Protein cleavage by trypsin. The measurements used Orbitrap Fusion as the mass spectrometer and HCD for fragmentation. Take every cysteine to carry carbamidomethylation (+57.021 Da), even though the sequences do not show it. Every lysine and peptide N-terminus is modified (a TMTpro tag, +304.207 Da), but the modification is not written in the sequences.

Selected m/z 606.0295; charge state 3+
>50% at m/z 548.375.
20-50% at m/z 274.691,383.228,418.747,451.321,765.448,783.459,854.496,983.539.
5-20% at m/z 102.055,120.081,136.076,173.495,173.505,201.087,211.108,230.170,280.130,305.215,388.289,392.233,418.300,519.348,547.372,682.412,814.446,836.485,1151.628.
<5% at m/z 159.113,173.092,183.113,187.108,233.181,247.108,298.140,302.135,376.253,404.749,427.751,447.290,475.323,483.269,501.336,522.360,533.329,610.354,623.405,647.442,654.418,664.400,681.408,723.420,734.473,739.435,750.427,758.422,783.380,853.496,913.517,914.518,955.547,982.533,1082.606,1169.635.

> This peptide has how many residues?
11 residues in total.

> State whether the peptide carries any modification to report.
The answer is no.

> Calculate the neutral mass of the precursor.
1815.067 Da, the result of (m/z minus 1.00728) times 3.

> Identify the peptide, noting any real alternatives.
#1 LTYTAEVSVPK (confidence 0.99)

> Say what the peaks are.
102.055  imm E
136.076  imm Y
159.113  int(VS-CO)
173.092  int(TA)
187.108  int(VS)
201.087  int(AE)
274.691  y2^2
302.135  int(TAE)
305.215  whole tag
383.228  int(VSVP)
418.300  b1
451.321  y1
501.336  b2-H2O
519.348  b2
548.375  y2
647.442  y3
654.418  a3
664.400  b3-H2O
682.412  b3
734.473  y4
765.448  b4-H2O
783.459  b4
836.485  b5-H2O
854.496  b5
955.547  a6
983.539  b6
1082.606  b7
1151.628  b8-H2O
1169.635  b8
Probably co-isolated: AAYFGVYDTAK [z=3] - b2 447.290, y2 522.360, b3 610.354, y3 623.405, b5 814.446, b6 913.517